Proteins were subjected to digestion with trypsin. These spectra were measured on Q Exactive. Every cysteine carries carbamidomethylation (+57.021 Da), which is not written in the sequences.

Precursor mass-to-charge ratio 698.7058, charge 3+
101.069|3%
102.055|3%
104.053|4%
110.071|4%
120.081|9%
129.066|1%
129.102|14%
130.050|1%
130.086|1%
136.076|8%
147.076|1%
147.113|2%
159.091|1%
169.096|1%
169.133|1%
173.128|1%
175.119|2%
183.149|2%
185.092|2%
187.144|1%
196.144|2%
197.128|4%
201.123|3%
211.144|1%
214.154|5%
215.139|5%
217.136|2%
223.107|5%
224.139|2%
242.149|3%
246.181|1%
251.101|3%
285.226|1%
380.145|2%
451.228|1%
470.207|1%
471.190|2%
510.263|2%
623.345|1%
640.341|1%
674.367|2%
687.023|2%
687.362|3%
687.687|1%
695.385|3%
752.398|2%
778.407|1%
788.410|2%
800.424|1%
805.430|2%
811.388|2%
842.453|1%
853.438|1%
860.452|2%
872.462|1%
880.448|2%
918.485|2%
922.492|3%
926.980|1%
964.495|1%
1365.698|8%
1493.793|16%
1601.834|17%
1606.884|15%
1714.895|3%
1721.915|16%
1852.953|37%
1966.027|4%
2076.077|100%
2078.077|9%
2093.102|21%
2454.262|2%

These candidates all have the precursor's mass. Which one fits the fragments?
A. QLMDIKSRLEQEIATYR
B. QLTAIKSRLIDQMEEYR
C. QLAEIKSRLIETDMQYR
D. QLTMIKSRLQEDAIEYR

The answer is A, QLMDIKSRLEQEIATYR. The b and y ions that match come to 13 for A, 5 for B, 5 for C and 5 for D.

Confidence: confident
Peak identities:
  175.119 y1
  510.263 y4
  623.345 y5
  752.398 y6
  880.448 y7
  1365.698 y11
  1493.793 y12
  1606.884 y13
  1721.915 y14
  1852.953 y15
  926.980 y15^2
  1966.027 y16
  242.149 b2
  224.139 b2-H2O
  470.207 b4-H2O
  471.190 b4-NH3
  101.069 a1
  214.154 a2
  102.055 immonium E
  104.053 immonium M
  136.076 immonium Y